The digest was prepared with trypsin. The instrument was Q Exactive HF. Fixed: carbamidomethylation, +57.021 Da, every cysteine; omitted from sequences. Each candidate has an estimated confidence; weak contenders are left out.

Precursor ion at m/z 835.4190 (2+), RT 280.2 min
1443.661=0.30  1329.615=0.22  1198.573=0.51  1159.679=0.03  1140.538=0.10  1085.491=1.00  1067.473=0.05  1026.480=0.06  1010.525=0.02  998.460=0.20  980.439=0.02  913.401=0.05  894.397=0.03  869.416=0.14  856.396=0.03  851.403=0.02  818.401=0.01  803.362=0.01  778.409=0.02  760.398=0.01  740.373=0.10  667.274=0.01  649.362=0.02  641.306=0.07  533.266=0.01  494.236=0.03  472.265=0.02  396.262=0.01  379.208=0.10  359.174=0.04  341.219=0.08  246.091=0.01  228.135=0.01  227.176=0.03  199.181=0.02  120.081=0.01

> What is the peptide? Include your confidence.
LLNMLSEEVFDFGR (confident, 99%)

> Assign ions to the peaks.
y_3 = 379.208, y_4 = 494.236, y_5 = 641.306, y_6 = 740.373, y_7 = 869.416, y_8 = 998.460, y_9 = 1085.491, y_10 = 1198.573, y_11 = 1329.615, y_12 = 1443.661, b_2 = 227.176, b_3 = 341.219, y_7-H2O = 851.403, y_9-H2O = 1067.473, a_2 = 199.181, internal LN = 228.135, internal NM = 246.091, internal LNM = 359.174, immonium F = 120.081

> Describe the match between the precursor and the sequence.
Since the calculated m/z is 835.4163, the error works out to +3.2 ppm.

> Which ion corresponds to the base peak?
m/z 1085.491 represents y_9, namely the last 9 residues (SEEVFDFGR), charge 1+.

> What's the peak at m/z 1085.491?
Ion y_9 is the peak at m/z 1085.491: the last 9 residues (SEEVFDFGR), charge 1+.

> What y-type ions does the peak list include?
y3, y4, y5, y6, y7, y8, y9, y10, y11 and y12.